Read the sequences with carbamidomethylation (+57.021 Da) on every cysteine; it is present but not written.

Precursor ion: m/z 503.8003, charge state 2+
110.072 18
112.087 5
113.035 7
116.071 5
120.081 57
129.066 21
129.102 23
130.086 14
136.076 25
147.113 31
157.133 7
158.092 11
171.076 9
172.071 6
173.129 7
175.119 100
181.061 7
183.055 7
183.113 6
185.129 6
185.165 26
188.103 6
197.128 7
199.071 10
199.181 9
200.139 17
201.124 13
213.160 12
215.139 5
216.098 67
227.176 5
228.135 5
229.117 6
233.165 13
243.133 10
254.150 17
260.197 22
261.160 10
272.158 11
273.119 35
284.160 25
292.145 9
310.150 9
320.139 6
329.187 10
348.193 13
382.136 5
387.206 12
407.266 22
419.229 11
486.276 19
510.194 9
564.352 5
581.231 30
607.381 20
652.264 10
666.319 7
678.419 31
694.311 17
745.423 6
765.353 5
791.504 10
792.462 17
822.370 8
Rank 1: TNIASIFLK (99%)
PTMs: none
Calculated monoisotopic mass: 1005.5859 Da
Error: +0.2 ppm
Explained intensity: 34%
Backbone bonds with an ion: 6 of 8
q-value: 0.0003
Residues the ladder does not order: T1-N2, S5-I6
Identified fragments: 216.098: b2+, 120.081: Imm-F, 147.113: y1+, 678.419: y6+, 129.102: y1-H2O+, 260.197: y2+, 407.266: y3+, 607.381: y5+, 130.086: y1-NH3+, 348.193: internal SIF, 419.229: internal ASIF, 791.504: y7+, 199.071: b2-NH3+, 188.103: a2+

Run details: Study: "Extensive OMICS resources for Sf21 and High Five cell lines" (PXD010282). Species in the dataset: Spodoptera frugiperda and Trichoplusia ni. Recorded for this sample: strain: Sf21; material: cells; extract: tryptic peptides, high pH reversed-phase prefractionated; method: MaxQuant Andromeda peak list, HCD FTMS. The enzyme used for digestion was trypsin. These are deconvoluted peaks, so an ion of higher charge, the precursor included, can appear at its 1+ m/z.